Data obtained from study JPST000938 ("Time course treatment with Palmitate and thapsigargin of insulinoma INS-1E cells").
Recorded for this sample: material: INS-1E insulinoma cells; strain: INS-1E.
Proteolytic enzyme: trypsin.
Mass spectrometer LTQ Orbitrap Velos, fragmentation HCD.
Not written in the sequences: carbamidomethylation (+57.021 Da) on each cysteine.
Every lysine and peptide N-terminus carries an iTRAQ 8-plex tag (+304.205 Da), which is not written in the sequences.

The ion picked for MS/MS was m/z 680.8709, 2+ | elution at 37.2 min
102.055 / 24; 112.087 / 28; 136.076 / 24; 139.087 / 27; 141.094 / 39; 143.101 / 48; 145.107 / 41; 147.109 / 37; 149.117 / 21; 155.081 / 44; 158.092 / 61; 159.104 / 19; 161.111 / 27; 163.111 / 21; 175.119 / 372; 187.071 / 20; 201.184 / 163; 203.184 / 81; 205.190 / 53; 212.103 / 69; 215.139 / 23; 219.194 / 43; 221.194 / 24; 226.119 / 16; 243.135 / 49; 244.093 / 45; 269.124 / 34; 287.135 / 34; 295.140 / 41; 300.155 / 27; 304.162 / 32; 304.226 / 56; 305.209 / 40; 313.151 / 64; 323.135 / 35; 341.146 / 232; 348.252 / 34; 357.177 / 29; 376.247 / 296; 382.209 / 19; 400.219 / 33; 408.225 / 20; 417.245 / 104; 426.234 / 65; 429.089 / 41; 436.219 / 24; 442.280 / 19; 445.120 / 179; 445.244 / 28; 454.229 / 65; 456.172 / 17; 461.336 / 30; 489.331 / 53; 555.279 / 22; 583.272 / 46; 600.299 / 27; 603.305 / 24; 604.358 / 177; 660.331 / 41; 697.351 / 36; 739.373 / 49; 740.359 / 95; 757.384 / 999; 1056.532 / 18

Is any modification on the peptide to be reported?
Nope.

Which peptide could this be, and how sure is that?
ALDPGGELER
How sure: confident
Other candidates: none found

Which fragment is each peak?
175.119 (y1+), 304.162 (y2+), 417.245 (y3+), 603.305 (y5+), 660.331 (y6+), 757.384 (y7+), 376.247 (b1+), 489.331 (b2+), 604.358 (b3+), 158.092 (y1-NH3+), 287.135 (y2-NH3+), 400.219 (y3-NH3+), 739.373 (y7-H2O+), 740.359 (y7-NH3+), 348.252 (a1+), 461.336 (a2+), 155.081 (int(PG)), 187.071 (int(GE)), 212.103 (int(PGG)), 215.139 (int(EL-CO)), 243.135 (int(EL)), 244.093 (int(GGE)), 300.155 (int(GEL)), 341.146 (int(PGGE)), 357.177 (int(GGEL)), 454.229 (int(PGGEL)), 583.272 (int(PGGELE)), 102.055 (immonium E), 112.087 (immonium R-NH3), 305.209 (tag ion)

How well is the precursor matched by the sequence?
The theoretical m/z is 680.8723, which gives an error of -2.1 ppm.

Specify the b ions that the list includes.
b1, b2 and b3.

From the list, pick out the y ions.
y1, y2, y3, y5, y6 and y7.